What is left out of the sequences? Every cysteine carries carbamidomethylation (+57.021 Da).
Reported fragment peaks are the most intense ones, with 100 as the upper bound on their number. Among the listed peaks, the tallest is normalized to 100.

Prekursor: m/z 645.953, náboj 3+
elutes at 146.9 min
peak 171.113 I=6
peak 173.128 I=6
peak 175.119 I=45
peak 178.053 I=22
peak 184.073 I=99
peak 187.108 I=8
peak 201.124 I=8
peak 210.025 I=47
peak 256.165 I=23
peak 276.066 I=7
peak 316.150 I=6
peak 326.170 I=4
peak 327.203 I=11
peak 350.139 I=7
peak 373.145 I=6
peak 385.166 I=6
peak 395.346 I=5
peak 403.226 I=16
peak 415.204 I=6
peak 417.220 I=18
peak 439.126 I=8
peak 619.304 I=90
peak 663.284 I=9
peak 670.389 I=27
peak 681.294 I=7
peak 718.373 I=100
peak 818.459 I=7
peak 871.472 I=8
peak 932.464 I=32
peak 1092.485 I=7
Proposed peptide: MSISDFYCDVVSELDR
ID confidence: highly likely
Calculated monoisotopic mass: 1934.8390 Da
Matched intensity: 54%
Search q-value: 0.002
Protein's organism: Salmo salar
Neutral mass: 1934.837 Da
Peak assignments: SI-CO internal at 173.128, y1 at 175.119, VS internal at 187.108, SI internal at 201.124, CD internal at 276.066, ISD internal at 316.150, y3 at 403.226, YCD internal at 439.126, y5 at 619.304, b6-H2O at 663.284, b6 at 681.294, y6 at 718.373, y8 at 932.464, y9 at 1092.485

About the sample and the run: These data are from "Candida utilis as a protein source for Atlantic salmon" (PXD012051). The sample derives from Salmo salar. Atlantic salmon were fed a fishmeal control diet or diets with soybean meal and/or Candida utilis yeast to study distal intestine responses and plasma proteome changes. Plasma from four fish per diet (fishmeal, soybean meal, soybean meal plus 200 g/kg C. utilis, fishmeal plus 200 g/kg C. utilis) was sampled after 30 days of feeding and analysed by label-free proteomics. Experimental condition: material: blood plasma. Digestion of the proteins employed trypsin. Analysis was carried out on Q Exactive.